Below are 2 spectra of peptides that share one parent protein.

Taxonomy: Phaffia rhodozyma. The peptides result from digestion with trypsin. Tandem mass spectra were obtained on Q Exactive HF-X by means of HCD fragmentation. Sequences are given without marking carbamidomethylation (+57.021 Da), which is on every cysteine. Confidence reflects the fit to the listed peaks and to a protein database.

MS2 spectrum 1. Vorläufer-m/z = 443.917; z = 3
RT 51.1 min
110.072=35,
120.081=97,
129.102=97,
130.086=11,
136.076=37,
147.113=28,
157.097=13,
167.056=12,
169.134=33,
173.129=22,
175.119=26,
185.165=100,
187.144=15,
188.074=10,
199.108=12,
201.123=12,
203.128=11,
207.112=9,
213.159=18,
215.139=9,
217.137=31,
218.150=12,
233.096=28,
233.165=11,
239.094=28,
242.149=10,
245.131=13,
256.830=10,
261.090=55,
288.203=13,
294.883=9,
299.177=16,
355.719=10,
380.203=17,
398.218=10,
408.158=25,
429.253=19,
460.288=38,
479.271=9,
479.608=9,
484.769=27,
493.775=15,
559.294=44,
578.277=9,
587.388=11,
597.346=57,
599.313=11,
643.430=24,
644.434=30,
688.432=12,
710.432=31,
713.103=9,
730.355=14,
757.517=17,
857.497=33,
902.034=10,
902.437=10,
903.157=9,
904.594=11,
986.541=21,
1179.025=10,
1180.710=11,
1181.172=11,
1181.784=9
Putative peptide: VLMEFIHK(gg)AK
Posterior probability: 99%
Lower-ranked matches: nothing close
Identified fragments: imm. H at 110.072; imm. F at 120.081; y1-H2O at 129.102; y1-NH3 at 130.086; y1 at 147.113; a2 at 185.165; y2-NH3 at 201.123; b2 at 213.159; internal LM-CO at 217.137; y2 at 218.150; internal ME-CO at 233.096; internal LM at 245.131; internal ME at 261.090; y4++ at 299.177; y5++ at 355.719; internal HK(gg) at 380.203; internal FIH at 398.218; internal MEF at 408.158; y6++ at 429.253; y3 at 460.288; y7-H2O++ at 484.769; y7++ at 493.775; y8++ at 559.294; y4 at 597.346; y5 at 710.432; y6 at 857.497; y7 at 986.541

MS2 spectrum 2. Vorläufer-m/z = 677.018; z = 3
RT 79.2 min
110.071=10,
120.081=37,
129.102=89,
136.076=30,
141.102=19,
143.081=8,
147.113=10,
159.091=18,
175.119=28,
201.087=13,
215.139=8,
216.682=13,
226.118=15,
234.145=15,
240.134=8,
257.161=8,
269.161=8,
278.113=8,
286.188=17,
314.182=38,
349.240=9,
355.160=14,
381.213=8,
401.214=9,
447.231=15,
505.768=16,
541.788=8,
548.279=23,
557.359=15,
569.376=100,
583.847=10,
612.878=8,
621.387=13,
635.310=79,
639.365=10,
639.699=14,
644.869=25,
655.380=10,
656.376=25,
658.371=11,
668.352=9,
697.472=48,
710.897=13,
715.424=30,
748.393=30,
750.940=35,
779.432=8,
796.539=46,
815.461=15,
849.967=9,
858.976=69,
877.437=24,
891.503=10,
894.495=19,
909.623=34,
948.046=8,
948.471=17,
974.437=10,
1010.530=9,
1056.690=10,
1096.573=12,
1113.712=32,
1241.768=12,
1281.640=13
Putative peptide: KIWLDPQEAAEISTANSR
Posterior probability: 99%
Lower-ranked matches: nothing close
Identified fragments: imm. W at 159.091; y1 at 175.119; internal PQE at 355.160; y4 at 447.231; b8++ at 505.768; y5 at 548.279; y6 at 635.310; b5 at 656.376; y7 at 748.393; y8 at 877.437; y9 at 948.471; b8 at 1010.530; b11 at 1281.640

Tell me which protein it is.
Ribosomal protein L19 (A0A0F7SLK1).

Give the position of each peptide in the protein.
KIWLDPQEAAEISTANSR (24-41), VLMEFIHKAK (140-149).

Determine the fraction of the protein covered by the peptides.
Coverage 14% (28/197 residues).